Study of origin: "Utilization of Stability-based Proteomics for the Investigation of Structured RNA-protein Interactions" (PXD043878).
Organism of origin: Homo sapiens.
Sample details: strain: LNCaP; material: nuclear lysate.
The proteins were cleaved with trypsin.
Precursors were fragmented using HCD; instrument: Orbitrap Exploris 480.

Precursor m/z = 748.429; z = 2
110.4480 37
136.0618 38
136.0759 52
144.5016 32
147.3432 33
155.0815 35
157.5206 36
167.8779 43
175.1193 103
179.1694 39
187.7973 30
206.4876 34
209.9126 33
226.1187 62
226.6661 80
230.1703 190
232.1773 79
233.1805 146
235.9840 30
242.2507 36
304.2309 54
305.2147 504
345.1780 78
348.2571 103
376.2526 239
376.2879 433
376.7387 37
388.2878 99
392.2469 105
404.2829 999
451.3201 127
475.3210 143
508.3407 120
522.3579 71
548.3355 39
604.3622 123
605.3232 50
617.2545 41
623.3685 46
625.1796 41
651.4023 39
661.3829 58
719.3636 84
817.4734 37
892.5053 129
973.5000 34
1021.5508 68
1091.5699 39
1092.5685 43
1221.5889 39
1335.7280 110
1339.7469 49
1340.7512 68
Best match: (+304.21)-AVEGPSEAK(+304.21) [high]
PTMs: a TMTpro tag on the N-terminus and a TMTpro tag on K9
Elemental formula: C53[13C]14H112N12[15N]4O21
Theoretical neutral mass: 1494.8539 Da
Cleavages seen: 7 of 8
Precursor neutral mass: 1494.843 Da
Specificity: one end was not made by the enzyme
Order taken from the database: P5-S6
Peak annotations: 305.2147 -> whole tag | 348.2571 -> a1 | 376.2526 -> b1 | 451.3201 -> y1 | 475.3210 -> b2 | 522.3579 -> y2 | 604.3622 -> b3 | 651.4023 -> y3 | 661.3829 -> b4 | 817.4734 -> y5-H2O | 892.5053 -> y6 | 1021.5508 -> y7